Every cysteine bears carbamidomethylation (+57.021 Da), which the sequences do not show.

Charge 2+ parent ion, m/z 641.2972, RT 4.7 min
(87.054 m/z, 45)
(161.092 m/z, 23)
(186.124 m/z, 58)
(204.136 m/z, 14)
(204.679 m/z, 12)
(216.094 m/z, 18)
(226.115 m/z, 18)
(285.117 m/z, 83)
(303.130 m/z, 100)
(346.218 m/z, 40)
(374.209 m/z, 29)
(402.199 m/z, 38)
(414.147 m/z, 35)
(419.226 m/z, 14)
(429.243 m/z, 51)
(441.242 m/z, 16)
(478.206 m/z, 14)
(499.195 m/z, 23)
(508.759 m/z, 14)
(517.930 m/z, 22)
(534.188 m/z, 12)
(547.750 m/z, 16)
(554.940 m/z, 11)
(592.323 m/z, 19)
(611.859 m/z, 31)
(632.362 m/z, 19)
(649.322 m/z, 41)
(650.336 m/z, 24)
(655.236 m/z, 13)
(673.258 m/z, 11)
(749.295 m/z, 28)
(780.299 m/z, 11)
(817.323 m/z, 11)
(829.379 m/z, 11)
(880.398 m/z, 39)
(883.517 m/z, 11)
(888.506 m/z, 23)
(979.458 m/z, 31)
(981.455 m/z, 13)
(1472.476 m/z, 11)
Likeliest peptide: STNVCAGYPQGK, 0.90
Modifications: only the fixed ones
Chemical formula: C53H84N16O19S
Calculated monoisotopic mass: 1280.5819 Da
Bond coverage: 5 of 11
From protein: Acrosin (ACR, F6ZRT9)
Position in protein: 222-233
Identified fragments:
a2: 161.092
y2-H2O: 186.124
y2: 204.136
b3-H2O: 285.117
b3: 303.130
b4: 402.199
y4: 429.243
y6: 649.322
b7-NH3: 673.258
y8: 880.398
y9: 979.458

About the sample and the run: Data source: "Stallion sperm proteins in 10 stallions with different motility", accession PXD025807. The origin of the sample is Equus caballus. The sample: material: spermatozoa; method: reversed-phase UHPLC, positive ESI, Q-TOF, auto MS/MS, label-free. The proteins underwent trypsin digestion. Peptide fragmentation: CID.